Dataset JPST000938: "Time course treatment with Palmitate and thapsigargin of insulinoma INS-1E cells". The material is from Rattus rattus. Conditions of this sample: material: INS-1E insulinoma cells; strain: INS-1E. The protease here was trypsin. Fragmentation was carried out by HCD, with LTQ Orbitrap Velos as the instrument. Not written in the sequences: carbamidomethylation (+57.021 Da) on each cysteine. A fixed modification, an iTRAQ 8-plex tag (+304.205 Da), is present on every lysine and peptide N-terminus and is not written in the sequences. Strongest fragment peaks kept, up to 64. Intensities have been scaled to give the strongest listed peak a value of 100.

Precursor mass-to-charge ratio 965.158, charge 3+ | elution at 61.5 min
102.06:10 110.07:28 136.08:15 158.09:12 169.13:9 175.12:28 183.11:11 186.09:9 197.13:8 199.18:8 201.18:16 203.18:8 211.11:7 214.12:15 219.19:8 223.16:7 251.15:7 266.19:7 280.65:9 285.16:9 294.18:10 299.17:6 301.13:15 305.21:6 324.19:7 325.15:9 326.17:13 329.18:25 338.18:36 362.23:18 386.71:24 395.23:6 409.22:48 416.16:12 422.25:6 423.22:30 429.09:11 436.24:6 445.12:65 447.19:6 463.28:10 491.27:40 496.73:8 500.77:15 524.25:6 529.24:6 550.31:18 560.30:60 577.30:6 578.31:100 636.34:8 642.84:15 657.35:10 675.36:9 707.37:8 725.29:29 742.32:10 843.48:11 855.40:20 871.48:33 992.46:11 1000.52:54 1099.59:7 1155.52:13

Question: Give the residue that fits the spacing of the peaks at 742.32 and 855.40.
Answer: The separation is 113.08, consistent with leucine or isoleucine (L/I) at residue mass 113.08.

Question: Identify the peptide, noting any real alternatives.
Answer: GESPPVEVNAILLDYHLW[Dioxidation]DYAR [high, 90%]

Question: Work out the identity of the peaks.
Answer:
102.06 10 imm(E)
110.07 28 imm(H)
136.08 15 imm(Y)
158.09 12 y1-NH3
169.13 9 internal PV-CO
175.12 28 y1
183.11 11 unknown
186.09 9 internal NA
197.13 8 internal PV
199.18 8 unknown
201.18 16 unknown
203.18 8 unknown
211.11 7 unknown
214.12 15 internal VN
219.19 8 unknown
223.16 7 internal HL-CO
251.15 7 internal HL
266.19 7 unknown
280.65 9 unknown
285.16 9 internal VNA
294.18 10 internal PPV
299.17 6 internal NAI
301.13 15 internal YH
305.21 6 tag ion
324.19 7 unknown
325.15 9 unknown
326.17 13 internal PVE
329.18 25 unknown
338.18 36 unknown
362.23 18 b1
386.71 24 unknown
395.23 6 unknown
409.22 48 y3
416.16 12 internal DYH
422.25 6 unknown
423.22 30 internal PPVE
429.09 11 unknown
436.24 6 unknown
445.12 65 unknown
447.19 6 internal LW[Dioxidation]D
463.28 10 a2
491.27 40 b2
496.73 8 y7^2+
500.77 15 unknown
524.25 6 y4
529.24 6 internal LDYH
550.31 18 a3
560.30 60 b3-H2O
577.30 6 unknown
578.31 100 b3
636.34 8 internal PPVEVN
642.84 15 unknown
657.35 10 b4-H2O
675.36 9 b4
707.37 8 unknown
725.29 29 y5-NH3
742.32 10 y5
843.48 11 a6
855.40 20 y6
871.48 33 b6
992.46 11 y7
1000.52 54 b7
1099.59 7 b8
1155.52 13 y8